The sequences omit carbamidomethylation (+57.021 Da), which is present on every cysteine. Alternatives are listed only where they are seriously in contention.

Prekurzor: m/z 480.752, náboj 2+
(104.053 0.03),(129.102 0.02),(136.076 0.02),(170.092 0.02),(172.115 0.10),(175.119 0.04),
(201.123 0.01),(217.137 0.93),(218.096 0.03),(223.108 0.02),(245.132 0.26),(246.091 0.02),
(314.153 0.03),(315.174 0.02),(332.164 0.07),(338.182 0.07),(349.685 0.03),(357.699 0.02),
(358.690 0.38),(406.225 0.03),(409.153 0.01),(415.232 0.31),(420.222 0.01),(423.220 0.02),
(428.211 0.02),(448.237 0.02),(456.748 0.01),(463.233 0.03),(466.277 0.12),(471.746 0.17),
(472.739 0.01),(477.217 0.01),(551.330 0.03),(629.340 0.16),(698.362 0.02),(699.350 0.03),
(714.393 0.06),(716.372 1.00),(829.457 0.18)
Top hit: MLSYKYR 99%
Elemental formula: C44H69N11O11S | Calculated monoisotopic mass: 959.4899 Da | Observed mass: 959.489 Da
Ions assigned: 104.053 = M immonium; 136.076 = Y immonium; 175.119 = y1; 201.123 = int(LS); 217.137 = a2; 245.132 = b2; 314.153 = b3-H2O; 315.174 = y4^2+; 332.164 = b3; 338.182 = y2; 349.685 = y5-H2O^2+; 358.690 = y5^2+; 406.225 = y6-H2O^2+; 415.232 = y6^2+; 466.277 = y3; 471.746 = parent-H2O^2+; 477.217 = b4-H2O; 629.340 = y4; 698.362 = y5-H2O; 699.350 = y5-NH3; 716.372 = y5; 829.457 = y6

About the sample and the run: Recorded for this sample: run type: standard. Ions fragmented via HCD. Sample: chemically synthesised peptides.